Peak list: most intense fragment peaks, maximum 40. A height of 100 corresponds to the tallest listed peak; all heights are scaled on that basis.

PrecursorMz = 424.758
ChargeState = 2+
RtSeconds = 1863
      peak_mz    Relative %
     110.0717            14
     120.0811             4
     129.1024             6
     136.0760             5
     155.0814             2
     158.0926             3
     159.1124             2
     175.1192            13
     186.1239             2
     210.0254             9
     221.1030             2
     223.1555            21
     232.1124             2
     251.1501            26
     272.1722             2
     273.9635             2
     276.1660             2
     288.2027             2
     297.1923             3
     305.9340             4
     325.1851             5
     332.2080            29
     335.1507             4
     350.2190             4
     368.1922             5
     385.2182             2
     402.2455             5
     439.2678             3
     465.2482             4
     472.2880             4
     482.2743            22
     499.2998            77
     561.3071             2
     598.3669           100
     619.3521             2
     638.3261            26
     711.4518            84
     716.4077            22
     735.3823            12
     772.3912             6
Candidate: HLVPGGLR
Chance of being right: 0.99
Next best: none in contention
PTMs: none; Formula: C38H65N13O9; Calculated monoisotopic mass: 847.5028 Da; Bond coverage: 6 of 7; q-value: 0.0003; Source protein: Uncharacterized protein (CHLRE_15g640650v5, A0A2K3CWM5); Measured neutral mass: 847.501 Da
What each peak is:
  110.0717 H immonium
  155.0814 internal PG
  158.0926 y1-NH3
  175.1192 y1
  223.1555 a2
  251.1501 b2
  288.2027 y2
  325.1851 internal PGGL
  332.2080 b3-H2O
  350.2190 b3
  385.2182 y4-NH3
  402.2455 y4
  482.2743 y5-NH3
  499.2998 y5
  598.3669 y6
  711.4518 y7

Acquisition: Sample from Chlamydomonas reinhardtii. Sample details: material: isolated lipid droplets; treatment: nitrogen starvation; genotype: abhd1-1 knockout. The protease here was trypsin. Data were collected on Q Exactive HF.